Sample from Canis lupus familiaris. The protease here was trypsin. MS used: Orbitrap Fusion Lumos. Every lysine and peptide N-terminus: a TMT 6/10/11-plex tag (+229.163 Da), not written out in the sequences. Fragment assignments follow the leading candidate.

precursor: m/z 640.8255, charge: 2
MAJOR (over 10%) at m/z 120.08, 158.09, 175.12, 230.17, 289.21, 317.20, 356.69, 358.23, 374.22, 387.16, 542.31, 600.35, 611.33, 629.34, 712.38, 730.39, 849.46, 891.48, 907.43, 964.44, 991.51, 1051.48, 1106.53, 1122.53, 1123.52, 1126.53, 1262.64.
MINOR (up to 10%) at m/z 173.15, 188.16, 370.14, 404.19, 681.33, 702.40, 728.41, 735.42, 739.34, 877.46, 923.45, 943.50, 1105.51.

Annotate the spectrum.
175.12: y1 | 230.17: intact tag | 730.39: b6 | 964.44: y9 | 542.31: b4 | 1106.53: b9 | 629.34: b5 | 317.20: b1 | 120.08: imm(F) | 374.22: b2 | 712.38: b6-H2O | 289.21: a1 | 387.16: y3-NH3 | 991.51: b8 | 611.33: b5-H2O | 907.43: y8 | 158.09: y1-NH3 | 849.46: a7 | 739.34: y6 | 702.40: a6 | 877.46: b7 | 404.19: y3

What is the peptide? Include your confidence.
SGPASTFNDR
Conf.: 99%

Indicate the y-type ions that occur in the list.
y1, y3, y6, y8 and y9.